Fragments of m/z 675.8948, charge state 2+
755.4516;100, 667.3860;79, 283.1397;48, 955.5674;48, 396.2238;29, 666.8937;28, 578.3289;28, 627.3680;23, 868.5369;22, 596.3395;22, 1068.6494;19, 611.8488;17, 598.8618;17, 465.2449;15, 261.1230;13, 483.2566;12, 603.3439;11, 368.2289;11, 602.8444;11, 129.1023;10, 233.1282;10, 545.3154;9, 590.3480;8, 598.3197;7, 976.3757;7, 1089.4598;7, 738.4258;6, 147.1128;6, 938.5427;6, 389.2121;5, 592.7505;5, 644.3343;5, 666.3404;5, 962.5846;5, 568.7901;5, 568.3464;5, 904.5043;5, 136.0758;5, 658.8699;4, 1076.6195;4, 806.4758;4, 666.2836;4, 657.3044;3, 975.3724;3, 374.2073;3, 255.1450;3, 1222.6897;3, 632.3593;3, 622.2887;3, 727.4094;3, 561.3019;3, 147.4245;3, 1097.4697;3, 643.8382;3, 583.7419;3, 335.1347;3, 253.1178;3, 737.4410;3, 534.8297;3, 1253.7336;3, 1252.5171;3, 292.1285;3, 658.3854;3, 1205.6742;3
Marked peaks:
ion	m/z
y1-H2O	129.1023
y1	147.1128
a3	255.1450
b3	283.1397
a4	368.2289
y3	389.2121
b4	396.2238
b5-H2O	465.2449
b5	483.2566
y9 2+	534.8297
y4	545.3154
a6	568.3464
b6-H2O	578.3289
y10-NH3 2+	590.3480
b6	596.3395
y10 2+	598.8618
b11 2+	602.8444
b11 2+ M+1	603.3439
y11 2+	627.3680
precursor-H2O 2+	666.8937
precursor-NH3 2+	667.3860
y6-NH3	738.4258
y6	755.4516
b8	806.4758
y7	868.5369
y8-NH3	938.5427
y8	955.5674
b9	962.5846
y9	1068.6494
b10	1076.6195
y11	1253.7336
Rank 1: PGQLSLPIRNQK (99%)
Mods: none; Elemental formula: C59H103N19O17; Theoretical neutral mass: 1349.7779 Da; Intensity explained: 79%; Backbone bonds with an ion: 10 of 11; Order taken from the database: P7-I8

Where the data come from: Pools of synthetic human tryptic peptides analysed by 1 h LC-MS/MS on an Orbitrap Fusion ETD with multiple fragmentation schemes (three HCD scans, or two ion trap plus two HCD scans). The technique used to fragment the peptides was HCD. No biological sample was used; the peptides were synthesised.